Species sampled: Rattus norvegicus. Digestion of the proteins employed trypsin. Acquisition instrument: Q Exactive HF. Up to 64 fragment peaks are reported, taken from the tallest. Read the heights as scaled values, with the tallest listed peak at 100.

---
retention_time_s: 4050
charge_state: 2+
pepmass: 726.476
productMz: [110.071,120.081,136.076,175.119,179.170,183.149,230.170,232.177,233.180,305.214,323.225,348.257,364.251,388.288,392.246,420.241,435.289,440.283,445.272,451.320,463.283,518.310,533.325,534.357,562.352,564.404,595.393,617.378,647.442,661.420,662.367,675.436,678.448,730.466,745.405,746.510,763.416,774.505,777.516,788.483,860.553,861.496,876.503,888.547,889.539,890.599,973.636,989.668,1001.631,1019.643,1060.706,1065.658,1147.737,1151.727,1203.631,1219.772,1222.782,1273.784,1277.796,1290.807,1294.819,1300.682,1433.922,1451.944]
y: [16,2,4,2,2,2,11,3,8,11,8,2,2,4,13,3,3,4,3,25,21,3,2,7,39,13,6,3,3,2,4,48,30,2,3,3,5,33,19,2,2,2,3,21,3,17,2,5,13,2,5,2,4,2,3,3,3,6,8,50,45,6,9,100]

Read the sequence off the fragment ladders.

Neutral mass 1450.937 Da (precursor m/z 726.476, 2+).

y ladder, read from the C-terminal end, beginning with water plus a proton (19.018):
y1 451.320: +432.302 = K(+304.21)
y2 564.404: +113.084 = L/I
y3 678.448: +114.044 = N
y4 777.516: +99.068 = V
y5 890.599: +113.083 = L/I
y6 989.668: +99.069 = V
y7 1060.706: +71.038 = A
Remaining mass between the last y ion and MH+: 391.24 = S with the terminal +304.21

From the N-terminus, the b series, with one proton (1.007) as its origin:
b1 392.246: +391.239 = S with the terminal +304.21
b2 463.283: +71.037 = A
b3 562.352: +99.069 = V
b4 675.436: +113.084 = L/I
b5 774.505: +99.069 = V
b6 888.547: +114.042 = N
b7 1001.631: +113.084 = L/I
Delta (MH+ - H2O - last b): 432.30 = K(+304.21)

Result: (+304.21)-SAVLVNLK(+304.21), 1450.937 Da (calculated). These steps cannot tell L from I.

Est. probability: 99%
Ions assigned: y1 = 451.32, y2 = 564.40, y3 = 678.45, y4 = 777.52, y5 = 890.60, y6 = 989.67, y7 = 1060.71, b1 = 392.25, b2 = 463.28, b3 = 562.35, b4 = 675.44, b5 = 774.51, b6 = 888.55, b7 = 1001.63, y3-17 = 661.42, b2-18 = 445.27, a1 = 364.25, a2 = 435.29, a3 = 534.36, a4 = 647.44, a5 = 746.51, a6 = 860.55, a7 = 973.64, precursor = 1451.94, tag ion = 305.21